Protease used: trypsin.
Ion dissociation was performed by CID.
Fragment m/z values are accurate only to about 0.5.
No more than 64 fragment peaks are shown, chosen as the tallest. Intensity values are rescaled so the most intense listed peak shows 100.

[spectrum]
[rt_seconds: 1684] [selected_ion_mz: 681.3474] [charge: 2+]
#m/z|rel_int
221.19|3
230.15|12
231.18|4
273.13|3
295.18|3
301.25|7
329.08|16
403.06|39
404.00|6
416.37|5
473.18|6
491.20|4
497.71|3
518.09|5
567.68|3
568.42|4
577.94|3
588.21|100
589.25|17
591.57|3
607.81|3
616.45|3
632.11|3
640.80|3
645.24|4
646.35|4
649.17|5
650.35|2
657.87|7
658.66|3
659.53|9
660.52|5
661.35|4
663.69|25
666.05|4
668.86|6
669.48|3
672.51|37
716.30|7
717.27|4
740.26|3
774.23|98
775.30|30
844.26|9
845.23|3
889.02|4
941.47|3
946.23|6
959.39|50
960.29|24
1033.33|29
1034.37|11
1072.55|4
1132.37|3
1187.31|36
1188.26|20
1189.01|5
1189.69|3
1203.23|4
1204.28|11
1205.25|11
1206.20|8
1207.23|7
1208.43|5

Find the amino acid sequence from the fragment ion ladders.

The precursor at m/z 681.3474 with charge 2+ has a neutral mass of 1360.680 Da.

Reading from the C-terminal end, the y series starts at water plus a proton (19.018):
y? 403.06: +384.04 = an unassigned stretch
y? 518.09: +115.03 = D
y? 774.23: +256.14 = a mass that would fit Q + Q
y? 946.23: +172.00 = a gap that fits A + T, or D + G (order open)
y? 1033.33: +87.10 = S
Step from the final y ion to the whole peptide (MH+): 328.36 = V with the terminal +229.16

Start at 1.007 (a proton) and follow the b series from the N-terminus:
b1 329.08: +328.07 = V with the terminal +229.16
b3 473.18: +144.10 = a gap that fits G + S (order open)
b4 588.21: +115.03 = D
b5 645.24: +57.03 = G
b6 716.30: +71.06 = A
b7 844.26: +127.96 = Q
b8 959.39: +115.13 = D
b9 1072.55: +113.16 = L/I
b10 1187.31: +114.76 = D
Delta (MH+ - H2O - last b): 156.37 = R

Between the cleavages of b 473.18 and y 946.23, by the precursor mass: 56.72 = G

The peptide that matches is [TMT6plex]-VSGDGAQDLDR, with a calculated mass of 1360.679 Da. Caveat: nothing in these steps tells L from I.

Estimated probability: 99%
Peak annotations:
301.25	a1
329.08	b1
403.06	y3
404.00	y3 isotope
473.18	b3
518.09	y4
588.21	b4
589.25	b4 isotope
645.24	b5
672.51	prec-H2O²⁺
716.30	b6
774.23	y7
775.30	y7 isotope
844.26	b7
845.23	b7 isotope
946.23	y9
959.39	b8
960.29	b8 isotope
1033.33	y10
1034.37	y10 isotope
1072.55	b9
1187.31	b10
1188.26	b10 isotope